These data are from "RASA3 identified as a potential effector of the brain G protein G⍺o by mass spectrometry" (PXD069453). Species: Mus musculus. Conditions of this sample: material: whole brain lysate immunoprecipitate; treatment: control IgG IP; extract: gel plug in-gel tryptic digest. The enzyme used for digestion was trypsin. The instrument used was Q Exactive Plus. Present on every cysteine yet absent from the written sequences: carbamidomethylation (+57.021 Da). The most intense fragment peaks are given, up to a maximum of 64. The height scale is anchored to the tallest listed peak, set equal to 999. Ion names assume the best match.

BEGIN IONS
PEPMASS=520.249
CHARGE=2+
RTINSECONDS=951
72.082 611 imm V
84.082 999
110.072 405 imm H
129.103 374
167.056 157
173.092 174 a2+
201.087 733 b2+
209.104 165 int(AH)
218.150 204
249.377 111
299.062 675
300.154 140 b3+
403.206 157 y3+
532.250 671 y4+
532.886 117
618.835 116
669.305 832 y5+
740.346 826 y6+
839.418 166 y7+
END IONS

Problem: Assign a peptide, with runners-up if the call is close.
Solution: EAVAHENNR
Estimated confidence: 99%
Also possible: none found

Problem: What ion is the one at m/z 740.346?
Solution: The ion y6+ gives the peak at m/z 740.346; it corresponds to the last 6 residues (AHENNR), charge 1+.

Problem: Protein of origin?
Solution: Gamma-soluble NSF attachment protein (Napg, Q9CWZ7), residues 61 to 69.

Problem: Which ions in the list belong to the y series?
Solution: y3, y4, y5, y6 and y7.